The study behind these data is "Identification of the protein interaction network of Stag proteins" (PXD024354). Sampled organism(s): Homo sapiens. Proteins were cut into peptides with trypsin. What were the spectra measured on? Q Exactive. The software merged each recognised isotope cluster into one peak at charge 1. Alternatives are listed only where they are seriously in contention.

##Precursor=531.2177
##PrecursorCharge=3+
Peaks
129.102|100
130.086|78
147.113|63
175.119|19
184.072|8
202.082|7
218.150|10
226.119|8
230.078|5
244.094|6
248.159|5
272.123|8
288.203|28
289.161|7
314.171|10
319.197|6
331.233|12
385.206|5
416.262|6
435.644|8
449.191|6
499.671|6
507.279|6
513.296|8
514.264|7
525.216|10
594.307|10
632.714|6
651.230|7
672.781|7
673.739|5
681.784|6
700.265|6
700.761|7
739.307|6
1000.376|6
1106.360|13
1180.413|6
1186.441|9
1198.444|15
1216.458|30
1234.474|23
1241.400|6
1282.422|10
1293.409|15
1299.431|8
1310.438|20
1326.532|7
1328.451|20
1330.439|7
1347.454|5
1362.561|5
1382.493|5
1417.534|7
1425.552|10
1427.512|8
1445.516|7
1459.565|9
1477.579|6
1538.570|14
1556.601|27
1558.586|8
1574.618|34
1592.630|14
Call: NDKSEEEQSSSSVK plus a calcium ion in place of two protons (+37.947 Da), site not determined
Reliability: probable
Organism: Homo sapiens | Neutral mass: 1590.631 Da
Peak identities: 129.102 = y1-H2O+ | 130.086 = y1-NH3+ | 147.113 = y1+ | 202.082 = a2+ | 230.078 = b2+ | 435.644 = b7++ | 499.671 = b8++ | 507.279 = y5+ | 525.216 = precursor-H2O+++ | 594.307 = y6+ | 672.781 = y12-H2O++ | 673.739 = b12++ | 681.784 = y12++ | 739.307 = y13++ | 1000.376 = y9-H2O+ | 1216.458 = y11-H2O+ | 1234.474 = y11+ | 1241.400 = b11-H2O+ | 1328.451 = b12-H2O+ | 1362.561 = y12+ | 1417.534 = a13+ | 1427.512 = b13-H2O+ | 1445.516 = b13+ | 1459.565 = y13-H2O+ | 1477.579 = y13+